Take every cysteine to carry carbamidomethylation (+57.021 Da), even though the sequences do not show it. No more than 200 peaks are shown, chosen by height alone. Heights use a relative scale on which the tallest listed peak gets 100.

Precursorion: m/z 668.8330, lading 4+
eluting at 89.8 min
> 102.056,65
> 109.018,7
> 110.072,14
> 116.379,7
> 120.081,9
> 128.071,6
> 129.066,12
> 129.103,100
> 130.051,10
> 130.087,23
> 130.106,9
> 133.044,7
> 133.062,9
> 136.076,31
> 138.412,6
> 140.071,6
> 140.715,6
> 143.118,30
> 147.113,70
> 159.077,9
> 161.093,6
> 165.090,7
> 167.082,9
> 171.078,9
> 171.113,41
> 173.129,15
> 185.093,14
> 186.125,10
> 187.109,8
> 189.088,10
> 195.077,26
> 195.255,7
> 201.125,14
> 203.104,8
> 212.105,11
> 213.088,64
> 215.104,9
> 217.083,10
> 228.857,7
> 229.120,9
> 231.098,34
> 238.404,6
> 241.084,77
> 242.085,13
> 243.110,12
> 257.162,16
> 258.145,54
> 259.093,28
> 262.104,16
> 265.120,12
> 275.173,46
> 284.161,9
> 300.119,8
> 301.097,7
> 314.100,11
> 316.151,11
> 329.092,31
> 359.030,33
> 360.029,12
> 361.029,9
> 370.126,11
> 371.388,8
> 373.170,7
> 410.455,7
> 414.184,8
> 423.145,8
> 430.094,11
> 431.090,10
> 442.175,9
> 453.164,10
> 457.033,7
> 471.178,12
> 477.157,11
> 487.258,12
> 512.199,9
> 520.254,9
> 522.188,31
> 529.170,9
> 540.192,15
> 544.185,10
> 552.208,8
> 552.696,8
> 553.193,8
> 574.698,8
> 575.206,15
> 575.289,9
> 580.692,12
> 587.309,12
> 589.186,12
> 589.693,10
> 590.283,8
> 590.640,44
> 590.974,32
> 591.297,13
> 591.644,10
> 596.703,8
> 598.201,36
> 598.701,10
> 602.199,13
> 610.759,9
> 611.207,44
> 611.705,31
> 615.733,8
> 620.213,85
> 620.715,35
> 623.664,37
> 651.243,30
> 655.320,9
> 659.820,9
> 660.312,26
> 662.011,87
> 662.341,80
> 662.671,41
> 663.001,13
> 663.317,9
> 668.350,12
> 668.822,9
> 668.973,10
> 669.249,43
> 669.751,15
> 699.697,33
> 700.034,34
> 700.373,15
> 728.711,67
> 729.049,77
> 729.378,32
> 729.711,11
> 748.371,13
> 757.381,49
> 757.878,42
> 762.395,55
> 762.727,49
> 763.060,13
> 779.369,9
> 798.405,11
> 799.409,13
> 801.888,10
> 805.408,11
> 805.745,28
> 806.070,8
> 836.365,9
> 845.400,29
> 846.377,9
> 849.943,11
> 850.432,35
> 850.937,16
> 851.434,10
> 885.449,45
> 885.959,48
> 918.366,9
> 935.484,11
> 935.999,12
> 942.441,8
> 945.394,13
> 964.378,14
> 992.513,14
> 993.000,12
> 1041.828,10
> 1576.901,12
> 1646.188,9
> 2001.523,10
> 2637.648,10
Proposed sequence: EEETSIDVAGKPNEVTKAAESPDQK
Estimated probability: 99%
Modified residues: none | Monoisotopic mass: 2671.2824 Da | Precursor error: +7.6 ppm | Explained intensity: 58% | Species: Homo sapiens | Residues the ladder does not order: G10-K11, P12-E14, V15-K17, A18-S21, P22-D23
Identified fragments:
m/z 129.10: y1-H2O
m/z 662.01: y19+++
m/z 662.34: y19+++ iso1
m/z 729.05: y21+++ iso1
m/z 241.08: b2-H2O
m/z 147.11: y1
m/z 728.71: y21+++
m/z 102.06: a1
m/z 213.09: internal PD
m/z 762.40: y22+++
m/z 258.15: y2-NH3
m/z 757.38: y14++
m/z 762.73: y22+++ iso1
m/z 885.96: y17++ iso1
m/z 275.17: y2
m/z 885.45: y17++
m/z 590.64: y17+++
m/z 757.88: y14++ iso1
m/z 662.67: y19+++ iso2
m/z 171.11: internal VA
m/z 623.66: y18+++
m/z 231.10: a2
m/z 700.03: y20+++ iso1
m/z 699.70: y20+++
m/z 590.97: y17+++ iso1
m/z 729.38: y21+++ iso2
m/z 143.12: internal VA-CO
m/z 845.40: y8
m/z 259.09: b2
m/z 805.75: y23+++ iso1
m/z 130.09: y1-NH3
m/z 257.16: y2-H2O
m/z 173.13: internal SI-CO
m/z 700.37: y20+++ iso2
m/z 185.09: internal SP
m/z 201.13: internal SI
m/z 992.51: y19++
m/z 763.06: y22+++ iso2
m/z 242.09: b2-H2O iso1
m/z 748.37: y14-H2O++
m/z 663.00: y19+++ iso3
m/z 129.07: internal AG
m/z 487.26: y4
m/z 587.31: y11++
m/z 471.18: b4-H2O
m/z 805.41: y23+++
m/z 729.71: y21+++ iso3
m/z 212.11: internal PN
m/z 370.13: b3-H2O
m/z 849.94: y16++
m/z 316.15: internal SID
m/z 186.13: internal GK
m/z 189.09: internal TS
m/z 217.08: internal ES
m/z 215.10: internal DV
m/z 229.12: internal ID
m/z 171.08: internal TS-H2O
m/z 130.11: y1-H2O iso1
m/z 167.08: internal SP-H2O
m/z 187.11: internal DV-CO
m/z 300.12: internal SPD
m/z 373.17: y3-NH3
m/z 161.09: internal TS-CO

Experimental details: In terms of species, the sample is from Homo sapiens. Experimental condition: material: colorectal tissue, microdissected cells (FFPE); clinical group: adenoma. Proteins were proteolysed with trypsin. Dissociation method: HCD.